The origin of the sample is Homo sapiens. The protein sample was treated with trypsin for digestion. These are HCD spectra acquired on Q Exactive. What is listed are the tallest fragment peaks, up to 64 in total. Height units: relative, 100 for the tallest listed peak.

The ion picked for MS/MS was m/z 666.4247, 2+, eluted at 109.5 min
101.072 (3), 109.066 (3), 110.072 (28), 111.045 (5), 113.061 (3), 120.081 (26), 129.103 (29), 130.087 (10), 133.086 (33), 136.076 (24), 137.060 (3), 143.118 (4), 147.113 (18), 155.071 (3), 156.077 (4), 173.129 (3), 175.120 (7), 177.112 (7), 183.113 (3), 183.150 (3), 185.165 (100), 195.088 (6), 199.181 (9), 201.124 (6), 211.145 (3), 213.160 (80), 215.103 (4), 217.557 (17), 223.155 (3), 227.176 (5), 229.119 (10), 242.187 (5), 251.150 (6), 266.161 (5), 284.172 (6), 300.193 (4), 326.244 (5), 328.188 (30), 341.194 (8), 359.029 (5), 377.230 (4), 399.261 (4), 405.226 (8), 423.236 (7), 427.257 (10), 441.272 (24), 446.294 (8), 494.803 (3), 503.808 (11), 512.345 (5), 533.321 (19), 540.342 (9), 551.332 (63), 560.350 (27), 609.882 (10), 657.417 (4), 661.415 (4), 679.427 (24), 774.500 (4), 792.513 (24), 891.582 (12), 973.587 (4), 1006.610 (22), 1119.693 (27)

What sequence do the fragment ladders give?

The neutral mass is 1330.835 Da for the 2+ precursor at m/z 666.4247.

y series, C-terminal residue first, counted from water plus a proton (19.018):
y1 147.113: +128.095 = K
y2 284.172: +137.059 = H
y3 341.194: +57.022 = G
y5 551.332: +210.138 = perhaps L/I + P (order unknown)
y6 679.427: +128.095 = K
y7 792.513: +113.086 = L/I
y8 891.582: +99.069 = V
y9 1006.610: +115.028 = D
y10 1119.693: +113.083 = L/I
From: last y ion; to: whole peptide (MH+); difference: 212.15 = perhaps L/I + V (order unknown)

Start at 1.007 (a proton) and follow the b series from the N-terminus:
b2 213.160: +212.153 = perhaps L/I + V (order unknown)
b3 326.244: +113.084 = L/I
b4 441.272: +115.028 = D
b5 540.342: +99.070 = V

The steps fix (212.153 Da)LDVLK(210.138 Da)GHK, where a mass stands for residues that they leave open. Each L may be isoleucine.

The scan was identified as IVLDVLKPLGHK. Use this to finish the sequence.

212.153 = IV (calculated 212.152)
210.138 = PL (calculated 210.137)
The whole peptide comes to 1330.834 Da, against 1330.835 measured.

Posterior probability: 99%
Fragment assignments:
185.165  a2
213.160  b2
551.332  y5
328.188  internal VLD
129.103  y1-H2O
110.072  immonium H
560.350  y10^2+
1119.693  y10
441.272  b4
679.427  y6
792.513  y7
1006.610  y9
147.113  y1
891.582  y8
503.808  y9^2+
130.087  y1-NH3
427.257  internal VLDV
229.119  internal LD
609.882  y11^2+
540.342  b5
341.194  y3
446.294  y8^2+
405.226  internal PLGH
201.124  internal LD-CO
284.172  y2
195.088  internal GH
266.161  y2-H2O
326.244  b3
242.187  internal LK
512.345  a5
215.103  internal DV
657.417  p-H2O^2+
494.803  y9-H2O^2+
183.150  internal PL-CO
211.145  internal PL